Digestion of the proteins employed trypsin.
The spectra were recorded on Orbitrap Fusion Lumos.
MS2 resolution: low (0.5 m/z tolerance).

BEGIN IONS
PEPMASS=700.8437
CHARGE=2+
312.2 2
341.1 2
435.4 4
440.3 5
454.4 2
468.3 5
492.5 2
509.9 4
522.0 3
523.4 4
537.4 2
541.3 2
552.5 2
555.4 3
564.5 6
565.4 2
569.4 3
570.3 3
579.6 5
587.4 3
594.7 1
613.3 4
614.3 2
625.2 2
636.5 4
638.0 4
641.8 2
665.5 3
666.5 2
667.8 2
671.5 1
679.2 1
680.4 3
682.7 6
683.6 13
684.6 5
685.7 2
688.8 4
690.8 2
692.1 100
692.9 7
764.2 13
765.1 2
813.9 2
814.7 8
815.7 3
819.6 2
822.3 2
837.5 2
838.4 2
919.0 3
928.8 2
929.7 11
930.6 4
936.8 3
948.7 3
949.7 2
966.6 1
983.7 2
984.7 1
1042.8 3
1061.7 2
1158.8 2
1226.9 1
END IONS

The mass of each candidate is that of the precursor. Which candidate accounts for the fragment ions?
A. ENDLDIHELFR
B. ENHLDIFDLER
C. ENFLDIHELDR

ENDLDIHELFR, labeled A. In terms of matched b and y ions, the counts are 12 for A, 8 for B and 4 for C.

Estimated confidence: 99%
Peaks accounted for:
mz,ion
435.4,y3
454.4,b4-H2O
522.0,y8++
564.5,y4
565.4,y4 isotope
569.4,b5-H2O
579.6,y9++
587.4,b5
636.5,y10++
683.6,y5-H2O
692.1,parent-H2O++
814.7,y6
815.7,y6 isotope
819.6,b7-H2O
837.5,b7
929.7,y7
930.6,y7 isotope
1042.8,y8
1061.7,b9-H2O